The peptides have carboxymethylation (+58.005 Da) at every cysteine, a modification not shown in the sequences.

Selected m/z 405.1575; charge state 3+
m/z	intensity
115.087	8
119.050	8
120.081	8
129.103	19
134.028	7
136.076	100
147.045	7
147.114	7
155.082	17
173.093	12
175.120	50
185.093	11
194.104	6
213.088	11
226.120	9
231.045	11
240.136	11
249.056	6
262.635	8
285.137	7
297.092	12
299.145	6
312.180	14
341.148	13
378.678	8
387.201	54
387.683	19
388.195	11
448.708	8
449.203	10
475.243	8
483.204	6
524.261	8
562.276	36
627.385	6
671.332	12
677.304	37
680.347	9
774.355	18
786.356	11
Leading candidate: YCDPDSYHR
How sure: 99%
PTMs: only the fixed ones; Calculated monoisotopic mass: 1212.4506 Da; Precursor error: +0.1 ppm; Cleavages seen: 6 of 8; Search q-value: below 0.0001; Protein: Splicing factor U2AF 65 kDa subunit (U2af2, P26369); Protein positions: 463-471; Precursor neutral mass: 1212.451 Da; Order not fixed by the main ion series: Y1-D3
Assignments:
- 136.076: Imm-Y
- 175.120: y1
- 185.093: internal-DP-28
- 213.088: internal-DP
- 297.092: a2
- 312.180: y2
- 378.678: y6-18(2+)
- 387.683: y6(2+)
- 475.243: y3
- 562.276: y4
- 677.304: y5
- 774.355: y6
Likely interfering peptide: EAPQDFHPDR/3 at m/z 404.52, with y3 387.201, y4 524.261, y5 671.332, y6 786.356

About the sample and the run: Sample from Mus musculus. Proteomes of naive CD4+ T cells from eIF4E-BP1/2 double knockout and wild type mice are compared before and after 48 h TCR stimulation. The design tests the effect of loss of the eIF4E-binding proteins and of T cell stimulation. Proteins were digested with trypsin. Acquisition instrument: Orbitrap Fusion.